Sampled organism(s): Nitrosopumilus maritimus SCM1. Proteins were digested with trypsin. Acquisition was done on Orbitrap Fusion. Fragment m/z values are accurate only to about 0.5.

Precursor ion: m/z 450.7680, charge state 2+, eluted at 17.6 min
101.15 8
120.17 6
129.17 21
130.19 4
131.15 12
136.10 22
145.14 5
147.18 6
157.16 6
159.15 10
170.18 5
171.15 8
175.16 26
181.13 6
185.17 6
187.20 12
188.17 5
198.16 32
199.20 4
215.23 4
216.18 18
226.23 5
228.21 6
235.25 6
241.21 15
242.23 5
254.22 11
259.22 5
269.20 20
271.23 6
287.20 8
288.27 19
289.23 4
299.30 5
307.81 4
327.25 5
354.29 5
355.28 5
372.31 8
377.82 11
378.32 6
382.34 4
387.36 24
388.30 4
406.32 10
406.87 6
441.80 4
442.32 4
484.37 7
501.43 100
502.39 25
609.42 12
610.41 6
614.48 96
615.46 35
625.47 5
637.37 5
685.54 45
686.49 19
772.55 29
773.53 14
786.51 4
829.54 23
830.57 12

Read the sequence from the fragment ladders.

The precursor's neutral mass is 899.521 Da, given m/z 450.7680 and charge 2+.

The y ladder begins at 19.018 (water plus a proton) and is read from the C-terminus:
y1 175.16: +156.14 = R
y2 288.27: +113.11 = L/I
y3 387.36: +99.09 = V
y4 501.43: +114.07 = N
y5 614.48: +113.05 = L/I
y6 685.54: +71.06 = A
y7 772.55: +87.01 = S
y8 829.54: +56.99 = G
Remainder from the last y ion to MH+: 70.99 = A

b-ion ladder, read starting at the N-terminus, from a single proton (1.007):
b? 129.17: +128.16 = maybe K/Q, or A + G; order not shown
b? 216.18: +87.01 = S
b? 287.20: +71.02 = A

Sequence matched: AGSALNVLR (theoretical mass 899.519 Da). The masses do not tell L from I, so that choice is not read from the ladders.

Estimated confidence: secure, 99%
Marked peaks:
a2: 101.15
b2: 129.17
y1-H2O: 157.16
y1: 175.16
b3-H2O: 198.16
b3: 216.18
a4: 259.22
b4-H2O: 269.20
y2-NH3: 271.23
b4: 287.20
y2: 288.27
y5^2+: 307.81
a5: 372.31
y7-H2O^2+: 377.82
b5-H2O: 382.34
y3: 387.36
y3 isotope: 388.30
y8-H2O^2+: 406.32
parent-H2O^2+: 441.80
y4-NH3: 484.37
y4: 501.43
y4 isotope: 502.39
y5: 614.48
y5 isotope: 615.46
y6: 685.54
y6 isotope: 686.49
y7: 772.55
y7 isotope: 773.53
y8: 829.54
y8 isotope: 830.57